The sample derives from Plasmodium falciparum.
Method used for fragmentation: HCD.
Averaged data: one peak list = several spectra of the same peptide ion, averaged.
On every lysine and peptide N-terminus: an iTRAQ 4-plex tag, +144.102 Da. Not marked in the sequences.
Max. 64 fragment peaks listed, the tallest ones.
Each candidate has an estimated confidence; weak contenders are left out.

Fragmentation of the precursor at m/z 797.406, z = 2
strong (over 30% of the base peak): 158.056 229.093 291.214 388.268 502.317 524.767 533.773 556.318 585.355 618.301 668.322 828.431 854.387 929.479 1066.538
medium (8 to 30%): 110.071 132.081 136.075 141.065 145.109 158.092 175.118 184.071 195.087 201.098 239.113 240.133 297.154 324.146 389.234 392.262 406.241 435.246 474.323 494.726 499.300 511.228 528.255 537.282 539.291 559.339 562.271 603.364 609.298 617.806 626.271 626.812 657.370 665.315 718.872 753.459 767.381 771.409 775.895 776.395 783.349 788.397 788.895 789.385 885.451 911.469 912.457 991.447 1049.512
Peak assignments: 291.214 -> y1, 585.355 -> b4-H2O, 668.322 -> y4, 502.317 -> b3, 854.387 -> y6, 145.109 -> intact tag, 110.071 -> immonium H, 991.447 -> y7, 783.349 -> y5, 537.282 -> y3, 389.234 -> b2, 788.895 -> precursor-NH3²⁺, 406.241 -> y2, 474.323 -> a3, 788.397 -> precursor-H2O²⁺, 789.385 -> precursor-NH3²⁺ 13C, 603.364 -> b4
Match: MILTHADMMDK - 0.99
Modifications: only the fixed ones
Calculated mass: 1592.7968 Da
Share of listed intensity explained: 31%
Backbone bonds with an ion: 9 of 10